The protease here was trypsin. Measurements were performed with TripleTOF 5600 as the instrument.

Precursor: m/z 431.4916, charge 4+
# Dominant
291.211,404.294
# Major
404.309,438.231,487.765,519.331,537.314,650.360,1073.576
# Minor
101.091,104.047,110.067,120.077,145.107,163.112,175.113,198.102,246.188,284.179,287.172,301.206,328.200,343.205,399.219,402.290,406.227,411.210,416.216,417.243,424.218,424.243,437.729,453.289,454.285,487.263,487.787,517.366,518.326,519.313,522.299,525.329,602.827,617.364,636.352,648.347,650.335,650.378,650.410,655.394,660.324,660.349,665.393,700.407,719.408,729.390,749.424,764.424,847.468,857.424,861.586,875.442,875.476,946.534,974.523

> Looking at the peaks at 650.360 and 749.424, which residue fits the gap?
A gap of 99.064 fits valine (V), residue mass 99.068.

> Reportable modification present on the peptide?
Yes (an iTRAQ 4-plex tag on the N-terminus, oxidation on M4 and an iTRAQ 4-plex tag on K12).

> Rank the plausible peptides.
(+144.10)-RPTM(+15.99)TQVVMDLK(+144.10)
Probability correct: 99%

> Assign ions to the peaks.
tag ion = 145.107, y1 = 291.211, b1 = 301.206, y2 = 404.294, b6++ = 438.231, b7++ = 487.765, y3 = 519.331, b9++ = 602.827, y4 = 650.360, b10++ = 660.324, b5-H2O = 729.390, y5 = 749.424, b6-H2O = 857.424, b6 = 875.442, b7 = 974.523, b8 = 1073.576

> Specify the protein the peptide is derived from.
LRR receptor-like serine/threonine-protein kinase IOS1 (IOS1, Q9C8I6), residues 844 to 855; number of other genes with the same peptide: 3.

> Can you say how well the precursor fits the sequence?
-2.3 ppm, based on a calculated m/z of 431.4926.